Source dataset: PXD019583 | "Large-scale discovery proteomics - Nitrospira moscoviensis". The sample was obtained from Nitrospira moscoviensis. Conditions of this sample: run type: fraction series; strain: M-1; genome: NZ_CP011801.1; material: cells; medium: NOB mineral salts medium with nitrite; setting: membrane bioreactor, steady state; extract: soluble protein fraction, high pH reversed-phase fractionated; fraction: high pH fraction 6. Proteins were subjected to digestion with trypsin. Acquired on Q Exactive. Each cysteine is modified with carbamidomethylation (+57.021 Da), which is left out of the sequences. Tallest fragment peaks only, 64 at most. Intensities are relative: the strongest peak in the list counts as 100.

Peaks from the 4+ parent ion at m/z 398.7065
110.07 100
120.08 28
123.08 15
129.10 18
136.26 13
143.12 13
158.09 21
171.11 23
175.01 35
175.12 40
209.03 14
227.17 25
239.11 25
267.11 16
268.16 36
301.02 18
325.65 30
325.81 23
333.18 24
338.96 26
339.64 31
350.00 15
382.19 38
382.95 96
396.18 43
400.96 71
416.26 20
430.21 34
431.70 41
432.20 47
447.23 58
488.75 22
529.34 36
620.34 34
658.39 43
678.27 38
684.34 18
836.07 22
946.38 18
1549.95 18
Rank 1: M[Oxidation]QHAGHIALAVNSAR
Confidence: fairly high
Elemental formula: C66H110N24O20S
Calculated mass: 1590.8049 Da
Mass error: -5.0 ppm
Share of listed intensity explained: 33%
Cleavages seen: 6 of 14
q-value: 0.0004
Source protein: histidine kinase (NITMOv2_1112, A0A0K2G9B4)
Order not fixed by the main ion series: M1-H6, L9-V11, S13-A14
Marked peaks:
| m/z | ion |
|---|---|
| 110.07 | imm. H |
| 447.23 | y4 |
| 396.18 | b7^2 |
| 431.70 | b8^2 |
| 175.12 | y1 |
| 678.27 | b6 |
| 430.21 | y4-NH3 |
| 339.64 | b6^2 |
| 333.18 | y3 |
| 158.09 | y1-NH3 |